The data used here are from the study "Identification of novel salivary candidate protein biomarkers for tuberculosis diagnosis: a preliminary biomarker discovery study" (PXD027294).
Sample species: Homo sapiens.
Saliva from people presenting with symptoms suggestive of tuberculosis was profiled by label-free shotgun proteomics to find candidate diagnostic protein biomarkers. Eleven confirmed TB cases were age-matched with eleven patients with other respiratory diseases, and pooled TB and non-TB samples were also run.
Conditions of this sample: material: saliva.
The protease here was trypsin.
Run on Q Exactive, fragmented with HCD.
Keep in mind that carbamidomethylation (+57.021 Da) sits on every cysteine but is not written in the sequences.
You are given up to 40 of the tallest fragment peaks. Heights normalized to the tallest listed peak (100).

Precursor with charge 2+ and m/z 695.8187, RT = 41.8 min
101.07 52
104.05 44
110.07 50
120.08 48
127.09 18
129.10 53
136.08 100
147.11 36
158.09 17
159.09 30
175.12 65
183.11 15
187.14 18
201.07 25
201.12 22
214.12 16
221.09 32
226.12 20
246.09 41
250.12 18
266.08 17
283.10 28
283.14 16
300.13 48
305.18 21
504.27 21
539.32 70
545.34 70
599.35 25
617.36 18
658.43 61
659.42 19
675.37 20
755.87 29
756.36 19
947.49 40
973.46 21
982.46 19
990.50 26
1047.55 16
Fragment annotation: y_1 (147.11) | y_3 (305.18) | y_5 (504.27) | y_6 (617.36) | b_2 (246.09) | y_1-H2O (129.10) | y_6-H2O (599.35) | imm(Q) (101.07) | imm(M) (104.05) | imm(Y) (136.08)
Candidates:
* MNYDSYLAQTGK: 0.90
Formula: C60H91N15O21S; Calculated monoisotopic mass: 1389.6235 Da; Precursor error: -0.4 ppm; Intensity explained: 31%; Backbone bonds with an ion: 5 of 11; Order not fixed by the main ion series: M1-N2, Y3-Y6, A8-Q9, T10-G11